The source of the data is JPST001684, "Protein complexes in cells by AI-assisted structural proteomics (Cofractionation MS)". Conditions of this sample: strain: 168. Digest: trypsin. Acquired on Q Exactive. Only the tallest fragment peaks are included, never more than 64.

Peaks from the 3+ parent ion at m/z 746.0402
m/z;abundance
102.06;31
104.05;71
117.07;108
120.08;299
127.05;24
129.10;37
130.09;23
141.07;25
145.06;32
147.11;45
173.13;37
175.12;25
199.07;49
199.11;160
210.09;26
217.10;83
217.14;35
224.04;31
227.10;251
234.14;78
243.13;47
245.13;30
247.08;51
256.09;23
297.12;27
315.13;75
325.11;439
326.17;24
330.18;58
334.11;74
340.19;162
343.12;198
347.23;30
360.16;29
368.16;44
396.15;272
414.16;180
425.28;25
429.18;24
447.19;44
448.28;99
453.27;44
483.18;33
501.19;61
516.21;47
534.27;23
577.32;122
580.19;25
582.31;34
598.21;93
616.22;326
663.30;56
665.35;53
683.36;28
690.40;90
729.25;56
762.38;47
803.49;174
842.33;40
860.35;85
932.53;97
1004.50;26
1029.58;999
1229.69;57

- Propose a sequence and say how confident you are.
  1. (-17.03)-QSGSASDMIFSIPELIETLSK, probability 99%

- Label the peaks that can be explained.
  147.11  y(1)
234.14  y(2)
347.23  y(3)
448.28  y(4)
577.32  y(5)
690.40  y(6)
803.49  y(7)
932.53  y(8)
1029.58  y(9)
1229.69  y(11)
199.07  b(2)
256.09  b(3)
343.12  b(4)
414.16  b(5)
501.19  b(6)
616.22  b(7)
860.35  b(9)
129.10  y(1)-H2O
130.09  y(1)-NH3
325.11  b(4)-H2O
396.15  b(5)-H2O
483.18  b(6)-H2O
598.21  b(7)-H2O
729.25  b(8)-H2O
842.33  b(9)-H2O
315.13  a(4)
117.07  int. SG-CO
127.05  int. SG-H2O
145.06  int. SG
199.11  int. PE-CO
217.14  int. MI-CO
227.10  int. PE
243.13  int. EL
245.13  int. MI
247.08  int. DM
334.11  int. SDM
340.19  int. IPE
360.16  int. DMI
447.19  int. SDMI
453.27  int. IPEL
582.31  int. PELIE
683.36  int. PELIET
102.06  immonium E
104.05  immonium M
120.08  immonium F

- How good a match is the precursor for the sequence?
  Against the calculated m/z of 746.0400, the error is +0.3 ppm.

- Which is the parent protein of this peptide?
  Oxaloacetate tautomerase YisK (yisK, O06724), residues 232 to 252.

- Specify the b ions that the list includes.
  b2, b3, b4, b5, b6, b7 and b9.